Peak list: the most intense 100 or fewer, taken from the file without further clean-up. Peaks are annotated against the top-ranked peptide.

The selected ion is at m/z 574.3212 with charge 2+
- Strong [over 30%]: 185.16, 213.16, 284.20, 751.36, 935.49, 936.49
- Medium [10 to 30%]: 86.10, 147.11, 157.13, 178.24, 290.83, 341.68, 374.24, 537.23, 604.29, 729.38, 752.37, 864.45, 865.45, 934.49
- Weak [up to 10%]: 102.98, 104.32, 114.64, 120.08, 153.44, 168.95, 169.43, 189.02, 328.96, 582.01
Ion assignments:
| m/z | ion |
|---|---|
| 147.11 | y1 +K |
| 604.29 | y5 |
| 751.36 | y6 +F |
| 864.45 | y7 +L |
| 935.49 | y8 +A |
| 213.16 | b2 +VL |
| 284.20 | b3 +A |
| 185.16 | a2 |
| 86.10 | imm L/I |
| 120.08 | imm F |
| 752.37 | y6 isotope |
| 865.45 | y7 isotope |
| 936.49 | y8 isotope |
Candidate: VLALFNDDIK
Estimated probability: 99%
Modifications: none
Formula: C53H86N12O16
Bonds covered: 5 of 9
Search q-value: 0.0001
Protein's organism: Prevotella intermedia
Measured neutral mass: 1146.628 Da

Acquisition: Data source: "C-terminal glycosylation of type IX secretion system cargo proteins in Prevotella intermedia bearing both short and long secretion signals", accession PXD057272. This sample is of Prevotella intermedia ATCC 25611 = DSM 20706 origin. Sample details: strain: ATCC 25611; medium: brain-heart infusion and tryptic soy broth with hemin, vitamin K and cysteine; time: 24 h growth. Protease for the digest: trypsin. Spectra were acquired on Orbitrap Fusion Lumos.